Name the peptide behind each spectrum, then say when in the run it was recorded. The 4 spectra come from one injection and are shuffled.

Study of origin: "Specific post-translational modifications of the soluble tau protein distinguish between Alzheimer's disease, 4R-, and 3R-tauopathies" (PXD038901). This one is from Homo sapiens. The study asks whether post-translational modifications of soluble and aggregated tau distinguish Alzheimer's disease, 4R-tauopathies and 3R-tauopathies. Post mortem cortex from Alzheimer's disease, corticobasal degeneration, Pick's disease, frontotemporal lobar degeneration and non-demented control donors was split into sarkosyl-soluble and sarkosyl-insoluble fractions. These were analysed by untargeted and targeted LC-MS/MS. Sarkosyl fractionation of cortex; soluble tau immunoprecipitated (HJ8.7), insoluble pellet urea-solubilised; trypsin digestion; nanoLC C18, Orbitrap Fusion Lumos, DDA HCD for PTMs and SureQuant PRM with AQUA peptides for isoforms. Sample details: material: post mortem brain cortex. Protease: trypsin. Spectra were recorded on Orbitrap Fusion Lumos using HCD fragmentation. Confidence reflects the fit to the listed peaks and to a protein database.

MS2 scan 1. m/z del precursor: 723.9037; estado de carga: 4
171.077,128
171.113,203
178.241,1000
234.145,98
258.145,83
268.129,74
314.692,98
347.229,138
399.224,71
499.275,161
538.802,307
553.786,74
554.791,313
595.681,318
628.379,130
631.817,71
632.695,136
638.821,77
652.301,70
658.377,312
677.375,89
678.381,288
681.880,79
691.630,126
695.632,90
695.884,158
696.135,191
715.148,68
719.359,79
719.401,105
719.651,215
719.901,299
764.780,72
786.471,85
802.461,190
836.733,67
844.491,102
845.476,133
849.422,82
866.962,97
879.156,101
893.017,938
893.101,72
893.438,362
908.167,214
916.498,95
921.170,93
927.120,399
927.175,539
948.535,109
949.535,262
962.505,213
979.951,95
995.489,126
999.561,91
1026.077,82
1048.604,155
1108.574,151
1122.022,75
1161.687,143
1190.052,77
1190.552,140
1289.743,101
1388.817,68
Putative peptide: IGSTENLKHQPGGGKVQIVYKPVDLSK, probability 0.99
Annotated peaks:
234.15	y2
347.23	y3
658.38	y6
786.47	y7
949.54	y8
1048.60	y9
1161.69	y10
1289.74	y11
1388.82	y12
844.49	y16++
893.02	y17++
595.68	y17+++
802.46	y22+++
845.48	y23+++
879.16	y24+++
908.17	y25+++
927.18	y26+++
695.63	y26++++
171.11	b2
258.15	b3
1108.57	b10
554.79	b10++
948.54	y18-NH3++
962.51	b9-H2O
719.40	parent-H2O++++
719.65	parent-NH3++++
695.88	y26++++ 13C
696.14	y26++++ 13C2
719.90	parent-NH3++++ 13C
Eluted at 26.2 min

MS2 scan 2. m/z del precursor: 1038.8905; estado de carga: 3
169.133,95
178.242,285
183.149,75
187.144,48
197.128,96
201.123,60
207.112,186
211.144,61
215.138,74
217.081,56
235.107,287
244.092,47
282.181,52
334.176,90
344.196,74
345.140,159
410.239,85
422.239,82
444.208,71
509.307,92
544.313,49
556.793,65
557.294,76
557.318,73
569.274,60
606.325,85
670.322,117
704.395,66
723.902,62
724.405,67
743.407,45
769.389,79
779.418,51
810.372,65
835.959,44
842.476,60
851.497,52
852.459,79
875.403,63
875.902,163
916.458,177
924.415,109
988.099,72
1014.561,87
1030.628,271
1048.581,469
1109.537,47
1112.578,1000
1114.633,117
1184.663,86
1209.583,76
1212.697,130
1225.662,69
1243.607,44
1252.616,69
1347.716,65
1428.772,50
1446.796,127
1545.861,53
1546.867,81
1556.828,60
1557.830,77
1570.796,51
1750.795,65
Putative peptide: AYVPIAQVKDVYVVTDQIPVFVTM(ox)FQK, probability 0.99
Annotated peaks:
422.24	y3
569.27	y4
670.32	y5
769.39	y6
916.46	y7
1112.58	y9
556.79	y9++
1225.66	y10
235.11	b2
334.18	b3
544.31	b5
743.41	b7
842.48	b8
1184.66	b11
1347.72	b12
1446.80	b13
723.90	b13++
1545.86	b14
606.33	y5-CH4SO
852.46	y7-CH4SO
1048.58	y9-CH4SO
207.11	a2
1557.83	parent++
169.13	internal-VP-CO
183.15	internal-PI-CO
197.13	internal-VP
201.12	internal-VT
211.14	internal-PI
217.08	internal-TD
244.09	internal-DQ
282.18	internal-PIA
344.20	internal-PVF
345.14	internal-TDQ
410.24	internal-PIAQ
444.21	internal-VTDQ
509.31	internal-PIAQV
557.29	y9++ 13C
724.41	b13++ 13C
1546.87	b14 13C
Eluted at 53.1 min

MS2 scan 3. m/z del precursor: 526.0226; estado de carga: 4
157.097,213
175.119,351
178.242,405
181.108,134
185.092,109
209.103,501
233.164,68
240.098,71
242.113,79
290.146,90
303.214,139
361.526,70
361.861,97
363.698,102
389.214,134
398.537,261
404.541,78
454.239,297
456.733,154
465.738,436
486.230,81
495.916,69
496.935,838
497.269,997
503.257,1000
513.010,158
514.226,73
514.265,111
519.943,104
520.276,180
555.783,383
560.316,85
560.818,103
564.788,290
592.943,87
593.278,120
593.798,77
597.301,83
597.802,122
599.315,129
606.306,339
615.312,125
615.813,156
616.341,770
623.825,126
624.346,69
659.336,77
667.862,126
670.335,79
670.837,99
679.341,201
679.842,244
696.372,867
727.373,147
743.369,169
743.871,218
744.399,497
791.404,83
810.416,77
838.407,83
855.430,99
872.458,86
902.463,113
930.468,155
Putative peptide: HAPRHPSFPTTQQLNVDR, probability 0.99
Annotated peaks:
175.12	y1
290.15	y2
389.21	y3
503.26	y4
616.34	y5
744.40	y6
872.46	y7
209.10	b2
599.32	b5
696.37	b6
930.47	b8
465.74	b8++
514.27	b9++
564.79	b10++
615.31	b11++
679.34	b12++
743.37	b13++
495.92	b13+++
486.23	y4-NH3
727.37	y6-NH3
363.70	y6-H2O++
855.43	y7-NH3
456.73	b8-H2O++
555.78	b10-H2O++
606.31	b11-H2O++
670.34	b12-H2O++
791.40	b14-NH3++
181.11	a2
157.10	internal-PS-CO
185.09	internal-PS
615.81	b11++ 13C
670.84	b12-H2O++ 13C
679.84	b12++ 13C
743.87	b13++ 13C
Eluted at 23.7 min

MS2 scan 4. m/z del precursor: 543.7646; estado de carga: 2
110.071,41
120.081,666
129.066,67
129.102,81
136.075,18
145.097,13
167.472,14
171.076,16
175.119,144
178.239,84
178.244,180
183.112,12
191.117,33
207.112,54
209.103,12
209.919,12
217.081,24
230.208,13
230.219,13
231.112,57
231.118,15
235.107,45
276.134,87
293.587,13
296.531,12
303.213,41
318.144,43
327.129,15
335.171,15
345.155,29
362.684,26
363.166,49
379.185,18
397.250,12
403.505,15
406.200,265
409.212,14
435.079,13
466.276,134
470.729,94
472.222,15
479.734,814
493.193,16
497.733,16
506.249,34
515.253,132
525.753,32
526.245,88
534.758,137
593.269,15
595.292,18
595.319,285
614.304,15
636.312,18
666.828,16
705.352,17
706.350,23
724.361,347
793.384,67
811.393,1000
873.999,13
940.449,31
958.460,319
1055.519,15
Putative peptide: GAFSEEYKR, probability 0.99
Annotated peaks:
175.12	y1
303.21	y2
466.28	y3
595.32	y4
724.36	y5
362.68	y5++
811.39	y6
406.20	y6++
958.46	y7
479.73	y7++
515.25	y8++
129.07	b2
276.13	b3
363.17	b4
706.35	y5-H2O
793.38	y6-H2O
940.45	y7-H2O
470.73	y7-H2O++
506.25	y8-H2O++
345.16	b4-H2O
335.17	a4
534.76	parent-H2O++
207.11	internal-FS-CO
217.08	internal-SE
235.11	internal-FS
493.19	internal-FSEE
120.08	F immonium
136.08	Y immonium
Eluted at 18.3 min